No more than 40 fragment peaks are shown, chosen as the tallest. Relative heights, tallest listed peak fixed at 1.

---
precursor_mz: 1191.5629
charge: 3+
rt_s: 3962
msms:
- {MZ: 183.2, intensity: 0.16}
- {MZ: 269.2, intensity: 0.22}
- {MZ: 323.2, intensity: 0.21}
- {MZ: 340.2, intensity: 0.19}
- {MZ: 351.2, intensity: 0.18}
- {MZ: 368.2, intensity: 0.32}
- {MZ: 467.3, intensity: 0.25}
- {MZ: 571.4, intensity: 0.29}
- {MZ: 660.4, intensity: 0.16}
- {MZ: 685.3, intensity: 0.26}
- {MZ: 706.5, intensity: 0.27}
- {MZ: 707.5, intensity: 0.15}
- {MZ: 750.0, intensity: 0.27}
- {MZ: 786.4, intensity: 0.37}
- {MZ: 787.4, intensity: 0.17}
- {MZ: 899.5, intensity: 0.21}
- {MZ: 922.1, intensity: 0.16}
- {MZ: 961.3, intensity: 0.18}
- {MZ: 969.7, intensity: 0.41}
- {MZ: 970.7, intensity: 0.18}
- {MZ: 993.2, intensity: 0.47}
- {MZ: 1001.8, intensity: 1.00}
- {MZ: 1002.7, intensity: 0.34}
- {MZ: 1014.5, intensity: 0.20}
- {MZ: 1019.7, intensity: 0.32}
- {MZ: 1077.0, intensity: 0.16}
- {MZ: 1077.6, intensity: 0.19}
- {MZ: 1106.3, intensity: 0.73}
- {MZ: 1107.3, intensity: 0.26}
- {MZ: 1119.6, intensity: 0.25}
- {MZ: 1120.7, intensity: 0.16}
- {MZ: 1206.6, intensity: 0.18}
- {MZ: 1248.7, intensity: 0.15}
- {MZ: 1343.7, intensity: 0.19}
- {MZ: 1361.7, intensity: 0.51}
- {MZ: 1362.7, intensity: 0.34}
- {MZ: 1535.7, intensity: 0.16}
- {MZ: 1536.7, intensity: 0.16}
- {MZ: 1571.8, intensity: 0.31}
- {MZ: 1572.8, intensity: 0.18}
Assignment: SGENQSVDKSDTIPIPNGVVTNNSGYITNGYM[Oxidation]GK [0.90]
Modified residues: oxidation on M32
Formula: C150H238N42O57S
Calculated monoisotopic mass: 3571.6737 Da
Bonds covered: 12 of 33
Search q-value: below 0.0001
From protein: FMR1-interacting protein NUFIP2 (NUFIP2, Q7Z417)
Residues: 172-205
Protein's organism: Homo sapiens
Observed mass: 3571.667 Da
Ions assigned:
- 351.2: y3
- 571.4: y5
- 685.3: y6
- 786.4: y7
- 787.4: y7 isotope
- 899.5: y8
- 961.3: b19-H2O(2+)
- 969.7: b19(2+)
- 1001.8: y19(2+)
- 1014.5: b10-H2O
- 1019.7: b20(2+)
- 1106.3: y21(2+)
- 1119.6: y10
- 1120.7: y10 isotope
- 1206.6: y11
- 1248.7: b12
- 1343.7: b13-H2O
- 1361.7: b13
- 1362.7: b13 isotope
- 1535.7: y14
- 1536.7: y14 isotope
- 1571.8: b15
- 1572.8: b15 isotope

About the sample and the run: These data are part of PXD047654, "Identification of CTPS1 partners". Material from Homo sapiens was analysed. The peptides result from digestion with trypsin. Fragmentation: HCD; instrument: Orbitrap Fusion. Low-resolution MS/MS; allow 0.5 m/z on fragment masses.